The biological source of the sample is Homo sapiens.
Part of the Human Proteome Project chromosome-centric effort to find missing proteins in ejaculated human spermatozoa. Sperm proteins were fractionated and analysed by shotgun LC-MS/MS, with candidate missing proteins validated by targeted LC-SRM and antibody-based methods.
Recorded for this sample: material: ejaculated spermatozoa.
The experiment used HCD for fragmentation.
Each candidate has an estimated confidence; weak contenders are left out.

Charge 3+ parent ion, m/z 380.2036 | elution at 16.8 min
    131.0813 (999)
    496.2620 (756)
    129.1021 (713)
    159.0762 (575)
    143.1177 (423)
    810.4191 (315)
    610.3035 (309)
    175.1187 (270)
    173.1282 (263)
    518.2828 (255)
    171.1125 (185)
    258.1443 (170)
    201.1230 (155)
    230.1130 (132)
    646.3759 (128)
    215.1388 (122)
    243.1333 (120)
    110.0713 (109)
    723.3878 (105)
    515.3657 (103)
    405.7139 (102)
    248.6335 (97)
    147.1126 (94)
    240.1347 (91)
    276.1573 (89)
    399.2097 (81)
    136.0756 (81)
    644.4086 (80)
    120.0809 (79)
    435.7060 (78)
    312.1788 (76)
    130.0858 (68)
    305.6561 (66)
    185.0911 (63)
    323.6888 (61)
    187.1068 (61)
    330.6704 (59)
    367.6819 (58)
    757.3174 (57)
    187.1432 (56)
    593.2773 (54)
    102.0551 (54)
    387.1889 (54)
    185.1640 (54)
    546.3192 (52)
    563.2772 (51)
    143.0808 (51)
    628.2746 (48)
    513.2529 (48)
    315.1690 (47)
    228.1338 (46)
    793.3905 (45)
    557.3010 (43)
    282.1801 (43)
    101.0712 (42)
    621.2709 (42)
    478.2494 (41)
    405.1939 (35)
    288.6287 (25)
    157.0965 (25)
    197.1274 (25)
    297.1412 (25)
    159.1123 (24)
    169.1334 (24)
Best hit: SAAVSLNPSHR
Est. probability: 99%
Formula: C47H79N17O16 | Monoisotopic mass: 1137.5891 Da | Precursor error: -0.1 ppm | Precursor neutral mass: 1137.589 Da | Residues whose order the peaks leave open: S1-A2
Ions assigned: 110.0713 [Imm-H]; 131.0813 [a2+]; 143.0808 [int AA]; 143.1177 [int AV-CO]; 157.0965 [int PS-CO]; 159.0762 [b2+]; 159.1123 [int VS-CO]; 171.1125 [int AV]; 173.1282 [int SL-CO]; 175.1187 [y1+]; 185.0911 [int PS]; 187.1068 [int VS]; 201.1230 [int SL]; 228.1338 [int LN]; 230.1130 [b3+]; 240.1347 [int AVS-H2O]; 248.6335 [y4++]; 258.1443 [int AVS]; 297.1412 [y5-NH3++]; 305.6561 [y5++]; 312.1788 [y2+]; 399.2097 [y3+]; 405.7139 [y7++]; 478.2494 [y4-H2O+]; 496.2620 [y4+]; 593.2773 [y5-NH3+]; 610.3035 [y5+]; 723.3878 [y6+]; 793.3905 [y7-NH3+]; 810.4191 [y7+]